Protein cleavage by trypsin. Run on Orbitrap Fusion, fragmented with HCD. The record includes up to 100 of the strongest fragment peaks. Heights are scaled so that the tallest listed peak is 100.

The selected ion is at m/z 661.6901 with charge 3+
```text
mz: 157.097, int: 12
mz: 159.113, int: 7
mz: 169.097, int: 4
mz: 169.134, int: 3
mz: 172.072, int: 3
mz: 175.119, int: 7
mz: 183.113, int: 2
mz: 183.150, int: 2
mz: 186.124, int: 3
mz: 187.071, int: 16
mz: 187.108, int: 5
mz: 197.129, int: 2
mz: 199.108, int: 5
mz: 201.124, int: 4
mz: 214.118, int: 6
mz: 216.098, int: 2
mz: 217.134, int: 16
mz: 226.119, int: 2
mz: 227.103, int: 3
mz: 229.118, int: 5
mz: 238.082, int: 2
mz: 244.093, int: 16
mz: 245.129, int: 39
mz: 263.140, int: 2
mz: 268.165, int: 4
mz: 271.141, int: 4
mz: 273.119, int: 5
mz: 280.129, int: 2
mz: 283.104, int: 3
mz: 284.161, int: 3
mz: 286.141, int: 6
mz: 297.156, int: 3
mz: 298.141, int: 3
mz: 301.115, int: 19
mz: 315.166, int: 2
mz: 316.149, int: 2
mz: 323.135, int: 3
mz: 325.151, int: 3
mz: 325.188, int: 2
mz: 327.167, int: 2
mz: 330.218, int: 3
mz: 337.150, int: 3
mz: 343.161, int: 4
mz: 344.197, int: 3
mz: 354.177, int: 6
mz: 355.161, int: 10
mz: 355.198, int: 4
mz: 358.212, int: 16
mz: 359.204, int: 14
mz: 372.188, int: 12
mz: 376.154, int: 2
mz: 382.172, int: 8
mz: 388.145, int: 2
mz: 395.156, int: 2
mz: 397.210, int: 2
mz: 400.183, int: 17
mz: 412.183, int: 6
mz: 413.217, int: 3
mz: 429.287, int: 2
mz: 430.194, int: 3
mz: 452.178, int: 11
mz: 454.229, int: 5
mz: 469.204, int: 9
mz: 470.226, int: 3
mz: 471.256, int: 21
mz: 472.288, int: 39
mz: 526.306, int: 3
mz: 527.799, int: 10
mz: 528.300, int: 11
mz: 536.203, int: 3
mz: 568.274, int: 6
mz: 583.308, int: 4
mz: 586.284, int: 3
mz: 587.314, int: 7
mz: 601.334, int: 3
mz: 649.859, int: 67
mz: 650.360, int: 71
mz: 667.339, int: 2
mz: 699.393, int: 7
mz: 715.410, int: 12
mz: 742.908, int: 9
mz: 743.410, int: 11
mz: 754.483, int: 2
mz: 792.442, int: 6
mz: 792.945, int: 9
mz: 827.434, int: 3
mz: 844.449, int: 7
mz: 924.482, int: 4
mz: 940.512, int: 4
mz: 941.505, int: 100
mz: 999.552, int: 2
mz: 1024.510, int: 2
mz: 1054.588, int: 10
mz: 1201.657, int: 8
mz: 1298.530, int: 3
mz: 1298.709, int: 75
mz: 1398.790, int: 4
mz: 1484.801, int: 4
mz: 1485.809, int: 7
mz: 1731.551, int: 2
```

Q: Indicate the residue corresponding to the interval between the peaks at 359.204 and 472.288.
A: Gap 113.084: leucine or isoleucine (L/I), residue mass 113.084.

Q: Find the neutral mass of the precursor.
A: A neutral mass of 1982.048 Da follows from (m/z − 1.00728) × 3.

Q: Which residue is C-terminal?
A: It is arginine (R).

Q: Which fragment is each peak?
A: 175.12 -> y1; 359.20 -> y3; 472.29 -> y4; 587.31 -> y5; 715.41 -> y6; 358.21 -> y6++; 844.45 -> y7; 941.51 -> y8; 471.26 -> y8++; 1054.59 -> y9; 527.80 -> y9++; 1201.66 -> y10; 601.33 -> y10++; 1298.71 -> y11; 649.86 -> y11++; 699.39 -> y12++; 1484.80 -> y13; 742.91 -> y13++; 792.44 -> y14++; 157.10 -> b2; 214.12 -> b3; 271.14 -> b4; 400.18 -> b5; 586.28 -> b7; 827.43 -> y7-NH3; 924.48 -> y8-NH3; 382.17 -> b5-H2O; 568.27 -> b7-H2O; 667.34 -> b8-H2O; 186.12 -> a3; 372.19 -> a5; 159.11 -> int. VS-CO; 169.10 -> int. VS-H2O; 169.13 -> int. VP-CO; 172.07 -> int. GGG; 187.07 -> int. GE; 187.11 -> int. VS; 197.13 -> int. VP; 199.11 -> int. PE-CO; 201.12 -> int. EV-CO; 217.13 -> int. PF-CO; 227.10 -> int. PE; 229.12 -> int. EV; 244.09 -> int. GGE; 245.13 -> int. PF; 284.16 -> int. SVP; 286.14 -> int. GEV; 298.14 -> int. EVS-H2O; 301.12 -> int. GGGE; 316.15 -> int. EVS; 343.16 -> int. GGEV; 344.20 -> int. VPF; 355.20 -> int. PEK; 470.23 -> int. PEKD; 583.31 -> int. PEKDI; 528.30 -> y9++ iso1; 650.36 -> y11++ iso1; 743.41 -> y13++ iso1; 792.95 -> y14++ iso1

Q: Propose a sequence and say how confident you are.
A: VGGGEVSVPFLPEKDIPSR (secure)

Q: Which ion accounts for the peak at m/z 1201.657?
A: m/z 1201.657 is due to y10, that is, the last 10 residues (FLPEKDIPSR), charge 1+.